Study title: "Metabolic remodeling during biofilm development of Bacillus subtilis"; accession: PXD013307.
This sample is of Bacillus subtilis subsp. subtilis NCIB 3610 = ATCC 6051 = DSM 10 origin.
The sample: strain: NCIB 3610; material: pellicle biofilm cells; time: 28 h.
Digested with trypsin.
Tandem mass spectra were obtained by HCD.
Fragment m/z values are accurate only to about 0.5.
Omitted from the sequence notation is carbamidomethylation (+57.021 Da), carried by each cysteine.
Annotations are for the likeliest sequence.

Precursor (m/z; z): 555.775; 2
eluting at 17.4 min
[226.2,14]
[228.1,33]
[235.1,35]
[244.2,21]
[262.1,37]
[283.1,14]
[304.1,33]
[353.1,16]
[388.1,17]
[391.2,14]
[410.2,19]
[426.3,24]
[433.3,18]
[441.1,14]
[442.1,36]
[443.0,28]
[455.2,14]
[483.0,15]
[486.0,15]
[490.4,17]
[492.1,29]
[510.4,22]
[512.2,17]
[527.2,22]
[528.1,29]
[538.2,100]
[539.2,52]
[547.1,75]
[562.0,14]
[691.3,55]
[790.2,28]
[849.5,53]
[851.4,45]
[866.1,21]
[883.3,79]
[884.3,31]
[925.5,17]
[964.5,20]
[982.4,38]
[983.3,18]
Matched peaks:
- 262.1: y2
- 391.2: y3
- 691.3: y7
- 925.5: y9
- 982.4: y10
- 849.5: b9
- 964.5: b10
- 483.0: b10 2+ or y10-H2O 2+
- 547.1: p-H2O 2+
- 983.3: y10 M+1
First choice: KGSFTGAAEDK
Match probability: 99%
Chemical formula: C47H75N13O18
Monoisotopic mass: 1109.5353 Da
Share of listed intensity explained: 29%
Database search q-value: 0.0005
Organism: Bacillus subtilis
Neutral mass: 1109.535 Da
Residues whose order the peaks leave open: S3-F4, T5-A8